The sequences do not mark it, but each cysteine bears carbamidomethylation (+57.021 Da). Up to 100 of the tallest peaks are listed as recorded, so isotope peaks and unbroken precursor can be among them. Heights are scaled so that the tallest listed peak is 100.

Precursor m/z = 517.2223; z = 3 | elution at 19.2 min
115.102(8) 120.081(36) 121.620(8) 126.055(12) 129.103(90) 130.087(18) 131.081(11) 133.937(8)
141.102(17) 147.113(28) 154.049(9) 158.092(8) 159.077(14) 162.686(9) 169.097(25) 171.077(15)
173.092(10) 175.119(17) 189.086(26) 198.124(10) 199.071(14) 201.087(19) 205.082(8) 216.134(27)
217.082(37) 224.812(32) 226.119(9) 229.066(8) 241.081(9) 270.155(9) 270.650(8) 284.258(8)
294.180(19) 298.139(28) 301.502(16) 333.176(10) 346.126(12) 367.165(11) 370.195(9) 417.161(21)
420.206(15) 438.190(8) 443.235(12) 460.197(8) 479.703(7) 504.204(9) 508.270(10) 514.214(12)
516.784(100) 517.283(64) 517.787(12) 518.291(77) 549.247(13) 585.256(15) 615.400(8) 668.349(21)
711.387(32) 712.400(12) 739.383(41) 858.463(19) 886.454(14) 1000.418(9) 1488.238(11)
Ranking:
1. SEEAPAESAEESKDA	very high
Calculated mass: 1548.6427 Da; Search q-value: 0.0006; Order not fixed by the main ion series: S1-E2, E7-E10, D14-A15
Annotation: 189.086 = a2+ | 199.071 = b2-H2O+ | 205.082 = y2+ | 217.082 = b2+ | 333.176 = y3+ | 346.126 = b3+ | 417.161 = b4+ | 420.206 = y4+ | 514.214 = b5+ | 549.247 = y5+ | 585.256 = b6+
Probably mixed in: RGQTPQAFK, 2+, precursor 516.78. Ions: 147.113 = y1+ | 294.180 = y2+ | 443.235 = b4+ | 668.349 = b6+ | 739.383 = b7+ | 886.454 = b8+

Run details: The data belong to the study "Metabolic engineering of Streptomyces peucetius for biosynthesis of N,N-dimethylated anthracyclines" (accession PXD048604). Species: Streptomyces peucetius subsp. caesius. The proteins were cleaved with trypsin. Instrument: Q Exactive HF, HCD.